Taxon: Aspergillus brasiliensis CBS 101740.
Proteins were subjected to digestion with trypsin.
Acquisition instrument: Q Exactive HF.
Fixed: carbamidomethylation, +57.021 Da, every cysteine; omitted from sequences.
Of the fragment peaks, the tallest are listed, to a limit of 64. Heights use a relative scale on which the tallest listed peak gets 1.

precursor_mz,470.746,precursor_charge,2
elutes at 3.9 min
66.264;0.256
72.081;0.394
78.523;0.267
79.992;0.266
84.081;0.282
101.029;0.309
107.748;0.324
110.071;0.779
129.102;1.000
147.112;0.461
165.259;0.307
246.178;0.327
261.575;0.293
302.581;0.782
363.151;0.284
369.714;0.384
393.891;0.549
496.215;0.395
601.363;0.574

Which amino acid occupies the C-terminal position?
Lysine (K).

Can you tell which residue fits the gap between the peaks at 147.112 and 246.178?
Gap 99.066: valine (V), residue mass 99.068.

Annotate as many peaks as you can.
147.112 (y1 +K), 246.178 (y2 +V), 601.363 (y6), 369.714 (y7²⁺ +H), 496.215 (b5), 129.102 (y1-H2O), 72.081 (immonium V), 84.081 (immonium K-NH3), 110.071 (immonium H)

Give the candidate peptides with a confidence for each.
DSHGVAQVK
Confidence: very strong

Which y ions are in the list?
y1, y2, y6 and y7.

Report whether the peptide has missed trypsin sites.
There are none.